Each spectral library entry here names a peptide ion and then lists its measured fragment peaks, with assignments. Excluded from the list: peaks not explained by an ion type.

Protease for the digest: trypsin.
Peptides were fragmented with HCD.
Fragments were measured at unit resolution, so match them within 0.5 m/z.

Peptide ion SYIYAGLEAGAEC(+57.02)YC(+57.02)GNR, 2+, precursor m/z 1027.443
175.0 / 29 y1
223.1 / 96 a2
251.0 / 70 b2
346.3 / 41 y3 or b3-H2O
364.1 / 45 b3
499.3 / 17 a4
506.2 / 18 y4
580.3 / 48 b5-H2O
598.4 / 26 b5
669.4 / 26 y5
829.3 / 46 y6
830.4 / 26 y6 isotope
958.4 / 39 y7
959.5 / 17 y7 isotope
1029.5 / 29 y8
1086.6 / 92 y9
1087.5 / 58 y9 isotope
1157.6 / 100 y10
1158.5 / 41 y10 isotope
1286.6 / 66 y11
1287.7 / 28 y11 isotope
1456.8 / 64 y13
1457.6 / 31 y13 isotope
1527.8 / 44 y14
1528.8 / 34 y14 isotope
Reliability: almost certain, 99%